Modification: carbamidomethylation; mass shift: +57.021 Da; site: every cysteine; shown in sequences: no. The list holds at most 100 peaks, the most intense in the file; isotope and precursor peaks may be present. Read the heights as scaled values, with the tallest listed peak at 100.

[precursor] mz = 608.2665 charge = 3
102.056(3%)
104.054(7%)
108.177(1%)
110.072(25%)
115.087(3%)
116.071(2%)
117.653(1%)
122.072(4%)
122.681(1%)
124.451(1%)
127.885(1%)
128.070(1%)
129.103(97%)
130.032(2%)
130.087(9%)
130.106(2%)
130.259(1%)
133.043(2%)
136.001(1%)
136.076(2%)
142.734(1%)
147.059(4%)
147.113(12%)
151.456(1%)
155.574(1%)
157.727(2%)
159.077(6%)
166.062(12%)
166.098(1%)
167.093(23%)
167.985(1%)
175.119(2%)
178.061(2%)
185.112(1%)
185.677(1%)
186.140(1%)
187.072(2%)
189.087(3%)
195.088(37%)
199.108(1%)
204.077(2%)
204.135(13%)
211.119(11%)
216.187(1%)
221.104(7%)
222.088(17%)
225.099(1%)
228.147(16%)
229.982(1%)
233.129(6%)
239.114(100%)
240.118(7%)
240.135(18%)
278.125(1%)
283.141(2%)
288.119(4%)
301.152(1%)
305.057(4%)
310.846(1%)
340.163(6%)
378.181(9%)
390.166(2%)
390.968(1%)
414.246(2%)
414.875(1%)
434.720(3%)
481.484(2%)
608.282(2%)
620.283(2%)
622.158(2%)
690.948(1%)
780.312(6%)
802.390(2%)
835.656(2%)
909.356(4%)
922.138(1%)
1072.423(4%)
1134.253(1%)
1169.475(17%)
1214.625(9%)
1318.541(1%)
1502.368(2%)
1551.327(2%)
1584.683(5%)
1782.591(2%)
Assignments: 147.113 is y1, 204.135 is y2, 620.283 is y5, 780.312 is y6, 909.356 is y7, 1072.423 is y8, 1169.475 is y9, 1584.683 is y13, 239.114 is b2, 340.163 is b3, 129.103 is y1-H2O, 130.087 is y1-NH3, 221.104 is b2-H2O, 211.119 is a2, 288.119 is int TGE, 390.166 is int PYE, 102.056 is imm(E), 110.072 is imm(H), 133.043 is imm(C(cam)), 136.076 is imm(Y), 130.106 is y1-H2O isotope, 240.118 is b2 isotope
Rank 1: THTGEKPYECQQCGK
Match probability: 0.99
Error: +0.1 ppm; Share of listed intensity explained: 58%; Bonds covered: 9 of 14; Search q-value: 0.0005

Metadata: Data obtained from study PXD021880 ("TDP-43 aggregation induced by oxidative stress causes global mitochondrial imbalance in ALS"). Organism: Mus musculus. For digestion, trypsin was used. Mass spectrometer: Q Exactive HF. Multiply charged fragments may be listed at their singly charged m/z, since the data were charge-deconvoluted.